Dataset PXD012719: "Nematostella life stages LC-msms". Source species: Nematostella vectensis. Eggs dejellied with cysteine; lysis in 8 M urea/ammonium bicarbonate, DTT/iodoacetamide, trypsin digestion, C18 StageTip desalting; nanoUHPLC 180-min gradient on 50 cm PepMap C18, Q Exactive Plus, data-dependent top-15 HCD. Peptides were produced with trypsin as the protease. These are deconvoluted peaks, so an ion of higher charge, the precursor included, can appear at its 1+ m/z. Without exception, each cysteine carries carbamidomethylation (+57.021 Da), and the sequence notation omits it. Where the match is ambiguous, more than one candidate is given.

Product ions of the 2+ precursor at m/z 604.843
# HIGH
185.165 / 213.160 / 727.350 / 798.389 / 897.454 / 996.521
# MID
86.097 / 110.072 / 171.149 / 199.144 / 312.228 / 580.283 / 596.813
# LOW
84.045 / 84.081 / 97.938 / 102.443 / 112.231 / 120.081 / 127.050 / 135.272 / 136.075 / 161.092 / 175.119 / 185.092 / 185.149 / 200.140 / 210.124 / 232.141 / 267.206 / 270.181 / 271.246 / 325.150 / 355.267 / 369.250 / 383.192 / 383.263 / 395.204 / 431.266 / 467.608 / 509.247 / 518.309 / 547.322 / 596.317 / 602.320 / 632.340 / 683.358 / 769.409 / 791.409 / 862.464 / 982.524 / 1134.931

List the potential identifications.
VIVVAFANYGR
Confidence: near certain, 99%

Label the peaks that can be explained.
86.10 [Imm-L/I], 120.08 [Imm-F], 136.08 [Imm-Y], 171.15 [internal VV-CO], 175.12 [y1+], 185.17 [a2+], 199.14 [internal VV], 213.16 [b2+], 232.14 [y2+], 270.18 [internal VVA], 312.23 [b3+], 383.26 [internal IVVA], 395.20 [y3+], 509.25 [y4+], 580.28 [y5+], 727.35 [y6+], 798.39 [y7+], 897.45 [y8+], 996.52 [y9+]

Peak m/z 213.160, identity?
The annotation at m/z 213.160 is b2+, which stands for the first 2 residues (VI), charge 1+.

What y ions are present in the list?
y1, y2, y3, y4, y5, y6, y7, y8 and y9.